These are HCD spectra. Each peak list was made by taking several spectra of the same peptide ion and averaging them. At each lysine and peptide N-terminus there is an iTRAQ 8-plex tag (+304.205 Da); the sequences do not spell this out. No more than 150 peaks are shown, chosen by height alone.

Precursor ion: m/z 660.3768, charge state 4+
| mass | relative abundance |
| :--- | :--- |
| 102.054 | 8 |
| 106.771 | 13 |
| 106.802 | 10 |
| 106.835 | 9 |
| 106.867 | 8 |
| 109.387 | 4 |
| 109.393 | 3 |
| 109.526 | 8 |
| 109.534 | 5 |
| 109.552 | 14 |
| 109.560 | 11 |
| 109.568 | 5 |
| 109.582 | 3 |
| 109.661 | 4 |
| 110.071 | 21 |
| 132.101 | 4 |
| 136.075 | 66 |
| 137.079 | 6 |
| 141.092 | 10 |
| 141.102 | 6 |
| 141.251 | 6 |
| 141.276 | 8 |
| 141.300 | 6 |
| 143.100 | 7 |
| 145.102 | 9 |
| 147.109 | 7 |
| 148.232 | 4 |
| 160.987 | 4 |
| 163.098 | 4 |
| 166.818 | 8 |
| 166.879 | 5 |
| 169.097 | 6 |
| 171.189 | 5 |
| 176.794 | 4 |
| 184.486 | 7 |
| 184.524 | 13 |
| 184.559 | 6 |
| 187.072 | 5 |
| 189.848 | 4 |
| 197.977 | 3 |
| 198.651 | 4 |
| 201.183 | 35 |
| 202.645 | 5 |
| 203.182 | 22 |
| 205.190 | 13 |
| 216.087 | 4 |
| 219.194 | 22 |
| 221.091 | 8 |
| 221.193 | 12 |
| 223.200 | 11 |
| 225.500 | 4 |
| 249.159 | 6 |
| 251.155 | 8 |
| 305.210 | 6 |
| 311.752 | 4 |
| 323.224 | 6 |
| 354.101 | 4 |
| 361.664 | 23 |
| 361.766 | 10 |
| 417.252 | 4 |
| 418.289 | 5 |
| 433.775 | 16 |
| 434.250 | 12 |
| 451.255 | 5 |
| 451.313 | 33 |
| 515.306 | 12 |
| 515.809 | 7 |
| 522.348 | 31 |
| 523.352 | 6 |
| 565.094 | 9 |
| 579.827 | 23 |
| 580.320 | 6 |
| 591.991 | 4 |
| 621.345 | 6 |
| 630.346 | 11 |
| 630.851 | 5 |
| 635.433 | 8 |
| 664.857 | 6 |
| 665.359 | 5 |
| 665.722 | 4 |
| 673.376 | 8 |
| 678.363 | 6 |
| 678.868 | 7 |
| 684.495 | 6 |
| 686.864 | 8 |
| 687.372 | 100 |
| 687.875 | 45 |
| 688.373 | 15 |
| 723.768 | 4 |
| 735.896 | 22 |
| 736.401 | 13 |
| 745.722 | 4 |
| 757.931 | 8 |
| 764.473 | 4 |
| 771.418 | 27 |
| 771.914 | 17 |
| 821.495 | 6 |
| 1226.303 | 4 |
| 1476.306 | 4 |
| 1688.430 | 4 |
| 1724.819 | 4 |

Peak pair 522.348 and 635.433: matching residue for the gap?
The gap comes to 113.085. The residue that fits is leucine or isoleucine (L/I), residue mass 113.084.

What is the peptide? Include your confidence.
#1 EKYETNPALYGELAK (99%)

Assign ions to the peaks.
102.05 -> imm(E) | 136.08 -> imm(Y) | 137.08 -> imm(Y) iso1 | 141.10 -> internal PA-CO | 169.10 -> internal PA | 187.07 -> internal GE | 221.09 -> internal YG | 305.21 -> cleaved tag | 433.78 -> b2++ | 434.25 -> b1 | 451.31 -> y1 | 515.31 -> b3++ | 515.81 -> b3++ iso1 | 522.35 -> y2 | 523.35 -> y2 iso1 | 579.83 -> b4++ | 580.32 -> b4++ iso1 | 621.35 -> b5-H2O++ | 630.35 -> b5++ | 630.85 -> b5++ iso1 | 635.43 -> y3 | 678.36 -> b6-H2O++ | 678.87 -> b6-H2O++ iso1 | 687.37 -> b6++ | 687.88 -> b6++ iso1 | 688.37 -> b6++ iso2 | 735.90 -> b7++ | 736.40 -> b7++ iso1 | 764.47 -> y4 | 771.42 -> b8++ | 771.91 -> b8++ iso1 | 821.50 -> y5

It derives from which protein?
Beta carbonic anhydrase 1, chloroplastic (BCA1, P27140), residues 142 to 156; it is shared, with other genes numbering 1.

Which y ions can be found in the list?
y1, y2, y3, y4 and y5.

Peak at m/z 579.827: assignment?
For m/z 579.827, the assignment is b4++: the first 4 residues (EKYE), charge 2+.